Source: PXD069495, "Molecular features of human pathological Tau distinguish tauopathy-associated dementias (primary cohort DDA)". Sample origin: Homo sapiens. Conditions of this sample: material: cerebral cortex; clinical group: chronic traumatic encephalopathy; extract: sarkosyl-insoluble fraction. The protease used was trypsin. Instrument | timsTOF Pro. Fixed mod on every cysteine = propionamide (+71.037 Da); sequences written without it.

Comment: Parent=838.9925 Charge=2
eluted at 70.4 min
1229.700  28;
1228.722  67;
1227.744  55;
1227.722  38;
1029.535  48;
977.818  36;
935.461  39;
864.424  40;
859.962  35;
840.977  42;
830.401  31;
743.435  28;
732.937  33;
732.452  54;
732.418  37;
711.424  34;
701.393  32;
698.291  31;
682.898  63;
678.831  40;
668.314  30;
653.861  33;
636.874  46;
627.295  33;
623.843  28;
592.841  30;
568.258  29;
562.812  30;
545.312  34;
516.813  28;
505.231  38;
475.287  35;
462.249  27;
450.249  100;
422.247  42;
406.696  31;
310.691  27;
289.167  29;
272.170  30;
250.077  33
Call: NVVHPQLLSLTSQLK (medium)
Measured neutral mass: 1675.970 Da
Interpreted peaks:
1229.700  28 unassigned;
1228.722  67 unassigned;
1227.744  55 unassigned;
1227.722  38 y11+;
1029.535  48 unassigned;
977.818  36 unassigned;
935.461  39 unassigned;
864.424  40 unassigned;
859.962  35 unassigned;
840.977  42 unassigned;
830.401  31 unassigned;
743.435  28 unassigned;
732.937  33 unassigned;
732.452  54 unassigned;
732.418  37 y13++;
711.424  34 unassigned;
701.393  32 unassigned;
698.291  31 unassigned;
682.898  63 y12++;
678.831  40 unassigned;
668.314  30 unassigned;
653.861  33 unassigned;
636.874  46 unassigned;
627.295  33 unassigned;
623.843  28 unassigned;
592.841  30 b11-H2O++;
568.258  29 unassigned;
562.812  30 unassigned;
545.312  34 unassigned;
516.813  28 unassigned;
505.231  38 unassigned;
475.287  35 y4+;
462.249  27 unassigned;
450.249  100 b4+;
422.247  42 a4+;
406.696  31 unassigned;
310.691  27 unassigned;
289.167  29 unassigned;
272.170  30 unassigned;
250.077  33 unassigned